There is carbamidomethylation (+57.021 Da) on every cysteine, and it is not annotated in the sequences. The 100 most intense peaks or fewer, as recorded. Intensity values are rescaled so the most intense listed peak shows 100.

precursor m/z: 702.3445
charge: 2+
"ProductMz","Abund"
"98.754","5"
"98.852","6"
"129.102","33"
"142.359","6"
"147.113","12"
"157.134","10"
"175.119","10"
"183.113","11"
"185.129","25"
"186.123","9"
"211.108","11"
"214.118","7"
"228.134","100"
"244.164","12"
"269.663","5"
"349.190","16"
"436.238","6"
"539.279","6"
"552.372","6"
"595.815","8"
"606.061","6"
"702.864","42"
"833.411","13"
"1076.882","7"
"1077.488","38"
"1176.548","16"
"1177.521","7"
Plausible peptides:
- LNVDENQEIAMK	90%
Modified residues: none | Monoisotopic mass: 1402.6762 Da | Backbone bonds with an ion: 5 of 11 | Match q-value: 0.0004 | Protein match: Thioredoxin (trxA2, A0A060HW80) | Measured neutral mass: 1402.674 Da | Residues whose order the peaks leave open: L1-N2, D4-E5, N6-I9, A10-M11
Fragment assignments:
y1	147.11
y3	349.19
y7	833.41
y9	1077.49
y10	1176.55
b2	228.13
y1-H2O	129.10
b2-NH3	211.11
int(IA-CO)	157.13
int(IA)	185.13
int(NV-CO)	186.12
int(NV)	214.12

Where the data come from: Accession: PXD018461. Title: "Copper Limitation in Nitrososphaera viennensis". The material is from Nitrososphaera viennensis EN76. Conditions of this sample: strain: EN76; material: cells; treatment: copper limitation (TETA chelator); time: 13 days; extract: TRIzol protein extract. Digest: trypsin. Acquisition instrument: Q Exactive Plus. Fragment peaks have been charge-reduced to 1+ wherever their charge could be determined.